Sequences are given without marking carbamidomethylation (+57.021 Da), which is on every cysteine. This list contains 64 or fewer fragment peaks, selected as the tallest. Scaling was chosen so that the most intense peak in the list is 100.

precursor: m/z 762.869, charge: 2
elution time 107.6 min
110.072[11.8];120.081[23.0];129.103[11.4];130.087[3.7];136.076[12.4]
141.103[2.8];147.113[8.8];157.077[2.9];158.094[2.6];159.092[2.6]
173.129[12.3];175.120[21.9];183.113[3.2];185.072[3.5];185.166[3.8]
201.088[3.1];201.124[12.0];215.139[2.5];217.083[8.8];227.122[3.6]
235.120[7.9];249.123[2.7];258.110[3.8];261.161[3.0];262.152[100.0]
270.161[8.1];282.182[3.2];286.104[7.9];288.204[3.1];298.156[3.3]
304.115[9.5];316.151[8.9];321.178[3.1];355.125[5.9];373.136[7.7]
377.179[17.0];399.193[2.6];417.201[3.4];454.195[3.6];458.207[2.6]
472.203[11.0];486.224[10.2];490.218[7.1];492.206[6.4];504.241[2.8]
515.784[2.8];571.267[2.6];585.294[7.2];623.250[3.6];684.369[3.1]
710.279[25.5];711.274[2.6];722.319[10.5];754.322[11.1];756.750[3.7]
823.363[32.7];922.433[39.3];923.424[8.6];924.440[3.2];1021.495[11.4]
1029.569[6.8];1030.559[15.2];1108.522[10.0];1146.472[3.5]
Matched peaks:
| m/z | ion |
|---|---|
| 175.120 | y1 +R |
| 262.152 | y2 +S |
| 377.179 | y3 +N(deam) |
| 492.206 | y4 +D |
| 623.250 | y5 +M |
| 710.279 | y6 +S |
| 823.363 | y7 +L |
| 922.433 | y8 +V |
| 1021.495 | y9 +V |
| 201.124 | b2 +IS |
| 316.151 | b3 +D |
| 417.201 | b4 +T |
| 158.094 | y1-NH3 |
| 183.113 | b2-H2O |
| 399.193 | b4-H2O |
| 486.224 | b5-H2O |
| 585.294 | b6-H2O |
| 173.129 | a2 |
| 217.083 | internal DT |
| 286.104 | internal SDT-H2O |
| 304.115 | internal SDT |
Sequences that fit:
* ISDTSVVLSMDN(deam)SR (prob. 0.99)
Calculated monoisotopic mass: 1523.7137 Da
Share of listed intensity explained: 57%
Measured neutral mass: 1523.723 Da

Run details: Biological source: Homo sapiens. The spectra were recorded with HCD fragmentation.